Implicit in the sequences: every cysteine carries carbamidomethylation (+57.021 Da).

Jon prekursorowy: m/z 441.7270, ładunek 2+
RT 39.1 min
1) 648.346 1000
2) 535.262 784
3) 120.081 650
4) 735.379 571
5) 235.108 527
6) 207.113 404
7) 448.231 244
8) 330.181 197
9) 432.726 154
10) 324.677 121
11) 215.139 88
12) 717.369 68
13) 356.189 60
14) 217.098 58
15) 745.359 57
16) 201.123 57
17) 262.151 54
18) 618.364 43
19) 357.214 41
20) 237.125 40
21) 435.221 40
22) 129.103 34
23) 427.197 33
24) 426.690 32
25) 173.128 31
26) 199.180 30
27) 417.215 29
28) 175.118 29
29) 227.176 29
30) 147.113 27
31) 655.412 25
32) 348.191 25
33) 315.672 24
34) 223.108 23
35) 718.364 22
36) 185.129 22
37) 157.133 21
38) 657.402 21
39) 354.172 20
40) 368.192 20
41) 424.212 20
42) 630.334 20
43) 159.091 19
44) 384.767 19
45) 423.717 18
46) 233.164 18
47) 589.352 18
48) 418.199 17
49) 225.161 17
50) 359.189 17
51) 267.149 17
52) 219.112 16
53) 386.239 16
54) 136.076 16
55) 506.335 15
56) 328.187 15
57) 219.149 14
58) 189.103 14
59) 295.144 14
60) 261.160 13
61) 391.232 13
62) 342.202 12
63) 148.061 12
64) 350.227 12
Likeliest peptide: FSLSWSR (near certain, 99%)
Calculated monoisotopic mass: 881.4396 Da | Precursor error: -0.1 ppm | Explained intensity: 84% | Backbone bonds with an ion: 6 of 6 | Measured neutral mass: 881.439 Da | Residues whose order the peaks leave open: none
Interpreted peaks: imm. F at 120.081, imm. W at 159.091, int. SL-CO at 173.128, y1 at 175.118, int. SL at 201.123, a2 at 207.113, b2-H2O at 217.098, b2 at 235.108, y2 at 262.151, y5-H2O^2 at 315.672, y5^2 at 324.677, b3-H2O at 330.181, b3 at 348.191, y6-H2O^2 at 359.189, y6^2 at 368.192, b4-H2O at 417.215, parent-H2O^2 at 432.726, b4 at 435.221, y3 at 448.231, y4 at 535.262, y5-H2O at 630.334, y5 at 648.346, y6-H2O at 717.369, y6 at 735.379

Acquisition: Experimental condition: run type: standard. MS2 fragmentation method: HCD. Sample: chemically synthesised peptides.